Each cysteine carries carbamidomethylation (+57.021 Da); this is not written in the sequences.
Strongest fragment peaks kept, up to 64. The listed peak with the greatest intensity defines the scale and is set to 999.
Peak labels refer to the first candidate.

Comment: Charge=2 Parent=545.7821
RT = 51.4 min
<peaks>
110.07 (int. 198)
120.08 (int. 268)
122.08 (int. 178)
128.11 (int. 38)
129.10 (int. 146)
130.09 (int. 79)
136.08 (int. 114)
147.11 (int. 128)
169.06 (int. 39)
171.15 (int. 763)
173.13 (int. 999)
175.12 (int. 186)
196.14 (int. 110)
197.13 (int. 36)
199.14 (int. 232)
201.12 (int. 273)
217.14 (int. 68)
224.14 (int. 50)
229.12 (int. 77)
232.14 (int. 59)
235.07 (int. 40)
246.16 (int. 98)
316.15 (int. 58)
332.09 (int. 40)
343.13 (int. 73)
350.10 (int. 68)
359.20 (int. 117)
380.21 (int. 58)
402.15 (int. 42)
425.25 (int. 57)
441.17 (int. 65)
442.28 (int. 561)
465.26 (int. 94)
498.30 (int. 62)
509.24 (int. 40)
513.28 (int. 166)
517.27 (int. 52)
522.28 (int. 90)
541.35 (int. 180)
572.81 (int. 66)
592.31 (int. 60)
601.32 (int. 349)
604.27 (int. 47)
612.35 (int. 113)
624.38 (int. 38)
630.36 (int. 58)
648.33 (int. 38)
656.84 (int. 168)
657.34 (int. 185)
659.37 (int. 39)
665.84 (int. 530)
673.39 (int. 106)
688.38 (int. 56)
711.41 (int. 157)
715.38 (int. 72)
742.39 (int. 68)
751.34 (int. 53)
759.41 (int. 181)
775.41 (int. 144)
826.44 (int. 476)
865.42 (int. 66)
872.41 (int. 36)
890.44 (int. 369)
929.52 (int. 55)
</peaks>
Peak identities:
ion	m/z
a2	173.13
y4	442.28
y8-CH4SO	826.44
y8	890.44
b2	201.12
y1	175.12
y5	541.35
y7-CH4SO	711.41
y7	775.41
DSM[Oxidation] internal	350.10
y2	232.14
b3	316.15
y4-NH3	425.25
y6	688.38
DSM[Oxidation]-H2O internal	332.09
y6-CH4SO	624.38
Sequence: SIDSM[Oxidation]VPIGR (confidence 99%)
Molecular formula: C45H79N13O16S; Intensity explained: 39%; Backbone bonds with an ion: 7 of 9; From protein: ATP synthase subunit alpha (atpA, A0A857DK31); Residues: 152-161; Taxon: Dehalobacter restrictus; Neutral mass: 1089.550 Da; Residues the ladder does not order: S1-I2, P7-I8

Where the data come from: Species: Dehalobacter restrictus. Digestion: trypsin. Run on Orbitrap Exploris 480, fragmented with HCD.